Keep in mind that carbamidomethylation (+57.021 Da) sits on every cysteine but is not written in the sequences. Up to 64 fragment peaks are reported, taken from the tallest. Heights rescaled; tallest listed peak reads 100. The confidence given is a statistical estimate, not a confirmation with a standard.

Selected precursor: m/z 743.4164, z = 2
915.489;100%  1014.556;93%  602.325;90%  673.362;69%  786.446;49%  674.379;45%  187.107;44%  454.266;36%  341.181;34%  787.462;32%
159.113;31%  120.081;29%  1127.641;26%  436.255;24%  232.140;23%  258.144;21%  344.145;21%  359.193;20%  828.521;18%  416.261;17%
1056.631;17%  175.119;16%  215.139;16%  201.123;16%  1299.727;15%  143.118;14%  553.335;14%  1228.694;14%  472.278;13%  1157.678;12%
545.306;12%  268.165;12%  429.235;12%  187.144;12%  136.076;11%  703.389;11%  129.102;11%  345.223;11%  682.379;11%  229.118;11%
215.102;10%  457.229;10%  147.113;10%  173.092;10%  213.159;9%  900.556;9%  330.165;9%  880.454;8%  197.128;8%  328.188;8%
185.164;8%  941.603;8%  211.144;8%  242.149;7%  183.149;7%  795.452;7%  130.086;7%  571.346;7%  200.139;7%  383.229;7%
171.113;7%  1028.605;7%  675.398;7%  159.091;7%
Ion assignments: 175.119 = y1 | 232.140 = y2 | 345.223 = y3 | 416.261 = y4 | 545.306 = y5 | 602.325 = y6 | 673.362 = y7 | 786.446 = y8 | 915.489 = y9 | 1014.556 = y10 | 1127.641 = y11 | 1228.694 = y12 | 1299.727 = y13 | 187.107 = b2 | 258.144 = b3 | 359.193 = b4 | 472.278 = b5 | 571.346 = b6 | 341.181 = b4-H2O | 454.266 = b5-H2O | 553.335 = b6-H2O | 682.379 = b7-H2O | 159.113 = a2 | 143.118 = internal VA-CO | 171.113 = internal VA | 173.092 = internal AT | 185.164 = internal LV-CO | 187.144 = internal TL-CO | 197.128 = internal TL-H2O | 201.123 = internal VE-CO | 213.159 = internal LV | 215.139 = internal TL | 229.118 = internal VE | 242.149 = internal LAG
Candidate sequences: {"SVATLVELAGEALGR": "99%"}
PTMs: none
Chemical formula: C64H112N18O22
Calculated monoisotopic mass: 1484.8199 Da
Explained intensity: 69%
Bonds covered: 13 of 14
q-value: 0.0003
Neutral mass: 1484.818 Da
Order not shown by the fragments: S1-V2

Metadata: Sample details: organism: Synechococcus; treatment: cyanophage infection. Enzyme: trypsin. The fragmentation method was HCD, and the measurements were made on Q Exactive.